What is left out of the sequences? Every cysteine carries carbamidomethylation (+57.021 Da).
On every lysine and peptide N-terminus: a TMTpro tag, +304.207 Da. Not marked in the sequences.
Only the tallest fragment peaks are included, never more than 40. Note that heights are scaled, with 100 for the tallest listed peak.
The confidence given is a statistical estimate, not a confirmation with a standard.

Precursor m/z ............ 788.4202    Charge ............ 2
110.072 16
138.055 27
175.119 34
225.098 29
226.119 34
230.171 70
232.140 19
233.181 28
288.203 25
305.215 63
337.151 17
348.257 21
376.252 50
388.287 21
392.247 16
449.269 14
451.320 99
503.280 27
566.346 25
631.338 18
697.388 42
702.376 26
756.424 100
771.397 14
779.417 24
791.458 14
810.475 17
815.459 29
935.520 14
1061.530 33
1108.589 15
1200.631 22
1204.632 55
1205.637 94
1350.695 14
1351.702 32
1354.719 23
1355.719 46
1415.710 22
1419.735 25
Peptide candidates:
#1 M[Oxidation]DQAIMDK | firm, 99%
Monoisotopic mass: 1574.8293 Da; Explained intensity: 38%; Backbone bonds with an ion: 4 of 7; Precursor neutral mass: 1574.826 Da; Order not fixed by the main ion series: M1-A4
Assigned peaks: 305.215 -> whole tag | 451.320 -> y1 | 503.280 -> b2-64 | 566.346 -> y2 | 631.338 -> b3-64 | 697.388 -> y3 | 702.376 -> b4-64 | 756.424 -> precursor-64^2 | 779.417 -> precursor-18^2 | 810.475 -> y4 | 815.459 -> b5-64 | 1061.530 -> b7-64

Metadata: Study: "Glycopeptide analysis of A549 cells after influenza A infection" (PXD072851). Sample details: organism: Homo sapiens; influenza A virus; strain: A549; material: cells; fraction: F13. The sample was digested using trypsin. Tandem mass spectra were obtained by HCD.